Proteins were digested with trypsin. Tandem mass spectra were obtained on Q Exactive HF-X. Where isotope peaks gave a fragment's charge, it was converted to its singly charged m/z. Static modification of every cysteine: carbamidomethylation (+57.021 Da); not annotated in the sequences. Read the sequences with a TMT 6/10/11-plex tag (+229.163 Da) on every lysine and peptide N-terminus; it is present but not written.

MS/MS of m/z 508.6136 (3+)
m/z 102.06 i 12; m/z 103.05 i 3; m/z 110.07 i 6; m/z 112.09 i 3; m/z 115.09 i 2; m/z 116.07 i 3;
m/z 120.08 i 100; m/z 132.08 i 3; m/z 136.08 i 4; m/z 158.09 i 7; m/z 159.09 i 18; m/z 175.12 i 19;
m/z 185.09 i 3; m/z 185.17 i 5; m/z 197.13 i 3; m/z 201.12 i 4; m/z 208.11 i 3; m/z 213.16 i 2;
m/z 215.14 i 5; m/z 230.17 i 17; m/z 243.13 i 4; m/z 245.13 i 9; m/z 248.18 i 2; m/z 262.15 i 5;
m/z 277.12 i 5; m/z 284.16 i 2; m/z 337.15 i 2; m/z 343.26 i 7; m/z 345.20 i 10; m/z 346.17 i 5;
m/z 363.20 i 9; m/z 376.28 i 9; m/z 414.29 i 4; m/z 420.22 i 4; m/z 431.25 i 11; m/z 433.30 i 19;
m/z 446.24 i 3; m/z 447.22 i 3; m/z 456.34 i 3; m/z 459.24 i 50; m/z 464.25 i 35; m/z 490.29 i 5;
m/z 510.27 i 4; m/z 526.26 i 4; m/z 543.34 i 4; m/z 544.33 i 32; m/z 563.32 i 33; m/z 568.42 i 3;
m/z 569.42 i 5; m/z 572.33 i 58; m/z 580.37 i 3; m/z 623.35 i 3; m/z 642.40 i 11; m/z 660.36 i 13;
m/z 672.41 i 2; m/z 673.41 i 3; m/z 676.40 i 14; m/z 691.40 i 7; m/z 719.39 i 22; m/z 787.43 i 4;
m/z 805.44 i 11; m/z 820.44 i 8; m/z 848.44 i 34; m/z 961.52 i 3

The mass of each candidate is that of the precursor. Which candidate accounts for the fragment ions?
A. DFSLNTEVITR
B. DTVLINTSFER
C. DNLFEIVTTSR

C (DNLFEIVTTSR). Totals of matched b and y ions: 2 for A, 3 for B and 13 for C.

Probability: 99%
Ion assignments: 102.06 (imm. E), 112.09 (imm. R-NH3), 120.08 (imm. F), 158.09 (y(1)-NH3), 175.12 (y(1)), 185.17 (int. IV-CO), 201.12 (int. VT), 213.16 (int. IV), 215.14 (int. EI-CO), 230.17 (intact tag), 243.13 (int. EI), 245.13 (y(2)-NH3), 262.15 (y(2)), 277.12 (int. FE), 345.20 (b(1)), 346.17 (y(3)-NH3), 363.20 (y(3)), 431.25 (a(2)), 446.24 (y(4)-H2O), 447.22 (y(4)-NH3), 459.24 (b(2)), 464.25 (y(4)), 544.33 (a(3)), 563.32 (y(5)), 572.33 (b(3)), 676.40 (y(6)), 691.40 (a(4)), 719.39 (b(4)), 787.43 (y(7)-H2O), 805.44 (y(7)), 820.44 (a(5)), 848.44 (b(5)), 961.52 (b(6))